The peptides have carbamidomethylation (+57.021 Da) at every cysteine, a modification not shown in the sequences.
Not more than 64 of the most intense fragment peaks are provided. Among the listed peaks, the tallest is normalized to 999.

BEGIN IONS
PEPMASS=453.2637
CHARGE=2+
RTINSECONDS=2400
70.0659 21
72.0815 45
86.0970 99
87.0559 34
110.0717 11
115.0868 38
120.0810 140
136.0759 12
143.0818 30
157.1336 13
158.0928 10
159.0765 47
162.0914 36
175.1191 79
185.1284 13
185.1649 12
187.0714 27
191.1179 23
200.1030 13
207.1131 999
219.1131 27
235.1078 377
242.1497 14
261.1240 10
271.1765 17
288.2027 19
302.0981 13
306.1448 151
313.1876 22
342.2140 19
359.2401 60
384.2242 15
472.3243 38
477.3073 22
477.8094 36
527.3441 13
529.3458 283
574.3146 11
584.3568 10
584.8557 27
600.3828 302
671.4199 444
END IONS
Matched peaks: 86.10 imm(L/I), 115.09 int. AA-CO, 120.08 imm(F), 143.08 int. AA, 157.13 int. LA-CO, 158.09 y1-NH3, 175.12 y1, 185.13 int. LA, 191.12 int. FA-CO, 200.10 int. AAG, 207.11 a2, 219.11 int. FA, 235.11 b2, 242.15 int. AGL, 271.18 y2-NH3, 288.20 y2, 306.14 b3, 313.19 int. AAGL, 342.21 y3-NH3, 359.24 y3, 472.32 y4, 529.35 y5, 600.38 y6, 671.42 y7
Proposed sequence: SFAAGLALR, probability 0.99
Elemental formula: C41H68N12O11
Intensity explained: 89%
Bonds covered: 7 of 8
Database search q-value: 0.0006
Taxon: Cupriavidus necator
Precursor neutral mass: 904.513 Da
Peptide ends: one end was not made by the enzyme

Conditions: The sample material stems from Cupriavidus necator H16. Sample conditions: strain: H16 (DSM 428); genome: GCA_000009285.2; material: whole cells; setting: chemostat steady state; medium: minimal medium, ammonium limitation (fructose carbon source); dilution rate: 0.25 per hour. The peptides come from proteins digested with trypsin. These are HCD spectra acquired on Q Exactive HF.